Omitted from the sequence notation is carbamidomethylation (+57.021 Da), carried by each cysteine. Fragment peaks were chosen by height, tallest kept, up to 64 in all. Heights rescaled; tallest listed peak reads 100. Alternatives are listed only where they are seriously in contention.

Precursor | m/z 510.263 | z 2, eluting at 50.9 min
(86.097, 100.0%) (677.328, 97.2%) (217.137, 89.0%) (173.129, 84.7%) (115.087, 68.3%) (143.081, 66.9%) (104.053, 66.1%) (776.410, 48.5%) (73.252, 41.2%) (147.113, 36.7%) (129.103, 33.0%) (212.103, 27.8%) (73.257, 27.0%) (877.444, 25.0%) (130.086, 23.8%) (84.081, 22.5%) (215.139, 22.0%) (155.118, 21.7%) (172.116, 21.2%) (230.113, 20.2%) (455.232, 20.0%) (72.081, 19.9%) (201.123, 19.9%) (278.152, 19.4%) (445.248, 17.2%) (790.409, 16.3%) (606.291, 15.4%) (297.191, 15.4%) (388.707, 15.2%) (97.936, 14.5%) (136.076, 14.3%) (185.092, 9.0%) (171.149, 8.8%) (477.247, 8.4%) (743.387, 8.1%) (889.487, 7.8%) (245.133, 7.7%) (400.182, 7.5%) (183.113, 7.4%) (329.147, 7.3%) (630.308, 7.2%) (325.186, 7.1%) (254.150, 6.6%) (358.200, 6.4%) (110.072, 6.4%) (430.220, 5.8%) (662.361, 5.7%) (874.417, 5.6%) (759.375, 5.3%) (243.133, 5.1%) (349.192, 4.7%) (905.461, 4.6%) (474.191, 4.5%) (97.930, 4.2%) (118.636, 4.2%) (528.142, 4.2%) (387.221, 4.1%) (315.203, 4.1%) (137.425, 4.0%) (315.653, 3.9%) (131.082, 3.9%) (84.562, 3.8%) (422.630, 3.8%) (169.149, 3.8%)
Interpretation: AASIAEQAMK (confidence 0.99)
Modifications: none
Calculated monoisotopic mass: 1018.5117 Da
Explained intensity: 60%
Backbone bonds with an ion: 8 of 9
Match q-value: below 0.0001
Protein's organism: Nematostella vectensis
Order taken from the database: none
Peak annotations: 147.113: y1 +K | 278.152: y2 +M | 349.192: y3 +A | 477.247: y4 +Q | 606.291: y5 +E | 677.328: y6 +A | 790.409: y7 +I | 877.444: y8 +S | 143.081: b2 +AA | 230.113: b3 +S | 129.103: y1-H2O | 130.086: y1-NH3 | 430.220: y8-H2O^2+ | 212.103: b3-H2O | 325.186: b4-H2O | 115.087: a2 | 173.129: internal SI-CO | 183.113: internal SI-H2O | 201.123: internal SI | 329.147: internal AEQ | 400.182: internal AEQA | 84.081: Imm-K-NH3 | 86.097: Imm-L/I | 104.053: Imm-M

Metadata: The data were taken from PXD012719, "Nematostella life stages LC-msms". Source organism: Nematostella vectensis. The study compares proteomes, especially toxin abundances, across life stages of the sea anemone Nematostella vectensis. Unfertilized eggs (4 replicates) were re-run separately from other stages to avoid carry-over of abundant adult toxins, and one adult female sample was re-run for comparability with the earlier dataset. Cleaved with trypsin. How were the spectra acquired? On Q Exactive, using HCD.